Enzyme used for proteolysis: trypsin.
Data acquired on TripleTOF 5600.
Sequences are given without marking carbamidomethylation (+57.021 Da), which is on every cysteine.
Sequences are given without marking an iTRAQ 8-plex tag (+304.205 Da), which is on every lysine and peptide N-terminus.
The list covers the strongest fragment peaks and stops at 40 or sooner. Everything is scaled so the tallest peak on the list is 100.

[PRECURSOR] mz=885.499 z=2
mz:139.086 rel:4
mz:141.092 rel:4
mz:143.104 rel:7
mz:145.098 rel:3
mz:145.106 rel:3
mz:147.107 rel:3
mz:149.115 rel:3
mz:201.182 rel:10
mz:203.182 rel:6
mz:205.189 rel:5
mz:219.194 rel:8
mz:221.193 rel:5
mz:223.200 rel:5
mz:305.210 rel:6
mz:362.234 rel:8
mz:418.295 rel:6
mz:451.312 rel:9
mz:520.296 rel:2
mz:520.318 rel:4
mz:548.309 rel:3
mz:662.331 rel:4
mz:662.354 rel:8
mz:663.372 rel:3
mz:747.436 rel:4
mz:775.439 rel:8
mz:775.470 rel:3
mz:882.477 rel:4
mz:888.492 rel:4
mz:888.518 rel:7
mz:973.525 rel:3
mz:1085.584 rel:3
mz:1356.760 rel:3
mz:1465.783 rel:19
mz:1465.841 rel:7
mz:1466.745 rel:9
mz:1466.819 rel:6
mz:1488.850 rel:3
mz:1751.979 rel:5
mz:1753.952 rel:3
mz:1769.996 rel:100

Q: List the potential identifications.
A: GWNILTNSEK
Posterior probability: 99%

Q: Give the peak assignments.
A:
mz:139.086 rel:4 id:unknown
mz:141.092 rel:4 id:unknown
mz:143.104 rel:7 id:unknown
mz:145.098 rel:3 id:unknown
mz:145.106 rel:3 id:unknown
mz:147.107 rel:3 id:unknown
mz:149.115 rel:3 id:unknown
mz:201.182 rel:10 id:unknown
mz:203.182 rel:6 id:unknown
mz:205.189 rel:5 id:unknown
mz:219.194 rel:8 id:unknown
mz:221.193 rel:5 id:unknown
mz:223.200 rel:5 id:unknown
mz:305.210 rel:6 id:tag ion
mz:362.234 rel:8 id:b1
mz:418.295 rel:6 id:unknown
mz:451.312 rel:9 id:y1
mz:520.296 rel:2 id:unknown
mz:520.318 rel:4 id:a2
mz:548.309 rel:3 id:b2
mz:662.331 rel:4 id:unknown
mz:662.354 rel:8 id:b3
mz:663.372 rel:3 id:unknown
mz:747.436 rel:4 id:a4
mz:775.439 rel:8 id:b4
mz:775.470 rel:3 id:unknown
mz:882.477 rel:4 id:y5
mz:888.492 rel:4 id:unknown
mz:888.518 rel:7 id:b5
mz:973.525 rel:3 id:unknown
mz:1085.584 rel:3 id:b7-H2O
mz:1356.760 rel:3 id:unknown
mz:1465.783 rel:19 id:unknown
mz:1465.841 rel:7 id:unknown
mz:1466.745 rel:9 id:unknown
mz:1466.819 rel:6 id:unknown
mz:1488.850 rel:3 id:unknown
mz:1751.979 rel:5 id:unknown
mz:1753.952 rel:3 id:unknown
mz:1769.996 rel:100 id:prec

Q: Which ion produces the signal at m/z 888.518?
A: Identity of m/z 888.518: b5 - the first 5 residues (GWNIL), charge 1+.